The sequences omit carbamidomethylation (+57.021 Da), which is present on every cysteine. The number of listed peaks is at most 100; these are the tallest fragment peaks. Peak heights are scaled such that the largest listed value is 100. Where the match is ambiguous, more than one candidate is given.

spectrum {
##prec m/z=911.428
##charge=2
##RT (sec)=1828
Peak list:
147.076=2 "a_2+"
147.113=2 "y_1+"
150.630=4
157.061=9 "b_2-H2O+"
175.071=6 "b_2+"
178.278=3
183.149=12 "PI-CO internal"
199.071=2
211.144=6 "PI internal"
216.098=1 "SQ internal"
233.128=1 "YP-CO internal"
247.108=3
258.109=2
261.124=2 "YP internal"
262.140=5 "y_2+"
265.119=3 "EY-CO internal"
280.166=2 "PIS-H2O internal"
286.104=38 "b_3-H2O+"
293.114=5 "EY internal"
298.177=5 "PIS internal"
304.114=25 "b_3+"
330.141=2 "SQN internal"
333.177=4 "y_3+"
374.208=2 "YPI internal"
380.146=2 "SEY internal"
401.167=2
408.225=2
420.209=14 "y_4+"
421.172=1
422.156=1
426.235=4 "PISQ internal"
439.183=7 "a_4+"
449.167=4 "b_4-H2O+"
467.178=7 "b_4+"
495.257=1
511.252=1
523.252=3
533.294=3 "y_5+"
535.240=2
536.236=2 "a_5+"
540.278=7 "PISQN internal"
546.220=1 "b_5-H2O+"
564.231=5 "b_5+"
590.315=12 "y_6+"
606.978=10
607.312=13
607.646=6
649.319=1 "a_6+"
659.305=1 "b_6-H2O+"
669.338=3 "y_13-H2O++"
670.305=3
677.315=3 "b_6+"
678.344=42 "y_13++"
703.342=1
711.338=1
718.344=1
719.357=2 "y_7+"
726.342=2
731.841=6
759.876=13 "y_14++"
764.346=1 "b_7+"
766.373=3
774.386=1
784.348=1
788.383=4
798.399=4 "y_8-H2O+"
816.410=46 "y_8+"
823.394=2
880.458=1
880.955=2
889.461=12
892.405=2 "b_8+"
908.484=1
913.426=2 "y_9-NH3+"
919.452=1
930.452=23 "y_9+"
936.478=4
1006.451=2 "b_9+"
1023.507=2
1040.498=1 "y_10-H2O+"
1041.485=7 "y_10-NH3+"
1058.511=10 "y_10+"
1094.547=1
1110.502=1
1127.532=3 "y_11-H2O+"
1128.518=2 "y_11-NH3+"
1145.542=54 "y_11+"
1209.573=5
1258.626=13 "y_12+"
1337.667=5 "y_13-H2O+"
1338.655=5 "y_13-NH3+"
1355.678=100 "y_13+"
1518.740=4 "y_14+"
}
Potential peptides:
1) SSEYPISQNPEGLSADK (prob. 99%)
Modified residues: none
Calculated mass: 1820.8428 Da
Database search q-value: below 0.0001
From protein: Breast cancer type 1 susceptibility protein (BRCA1, P38398)
Protein's organism: Homo sapiens
Observed mass: 1820.841 Da
Order not fixed by the main ion series: none

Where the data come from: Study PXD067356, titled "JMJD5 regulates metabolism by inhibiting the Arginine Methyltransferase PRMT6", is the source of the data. The study's record names Homo sapiens and Mus musculus. Experimental condition: genotype: JMJD5 catalytically dead mutant. For digestion, trypsin was used. Instrument used: Orbitrap Fusion Lumos. Fragmentation used: HCD.